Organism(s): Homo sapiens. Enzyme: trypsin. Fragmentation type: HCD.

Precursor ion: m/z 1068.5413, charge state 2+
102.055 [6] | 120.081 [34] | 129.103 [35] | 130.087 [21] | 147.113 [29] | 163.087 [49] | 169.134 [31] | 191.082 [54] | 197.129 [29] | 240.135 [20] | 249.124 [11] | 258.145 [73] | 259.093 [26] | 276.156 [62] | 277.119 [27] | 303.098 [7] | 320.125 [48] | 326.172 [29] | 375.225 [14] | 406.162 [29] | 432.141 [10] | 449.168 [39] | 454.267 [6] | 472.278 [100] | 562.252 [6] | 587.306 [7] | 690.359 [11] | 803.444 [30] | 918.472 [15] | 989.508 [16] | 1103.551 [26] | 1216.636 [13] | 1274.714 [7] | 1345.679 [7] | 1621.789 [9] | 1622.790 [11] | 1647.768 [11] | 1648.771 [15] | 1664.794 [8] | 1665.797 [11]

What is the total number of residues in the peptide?
18 amino acid residues.

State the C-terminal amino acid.
It is lysine (K).

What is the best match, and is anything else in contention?
(+43.01)-FEELNADLFRGTLDPVEK
Match probability: 0.99
Next best: none

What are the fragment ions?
{"147.113": "y1", "276.156": "y2", "375.225": "y3", "472.278": "y4", "587.306": "y5", "1274.714": "y11", "191.082": "b1", "320.125": "b2", "449.168": "b3", "562.252": "b4", "1664.794": "b14", "129.103": "y1-H2O", "130.087": "y1-NH3", "258.145": "y2-H2O", "454.267": "y4-H2O", "1647.768": "b14-NH3", "163.087": "a1", "169.134": "int PV-CO", "197.129": "int PV", "259.093": "int EE", "326.172": "int LDP", "102.055": "E immonium", "120.081": "F immonium", "1648.771": "b14-NH3 M+1", "1665.797": "b14 M+1"}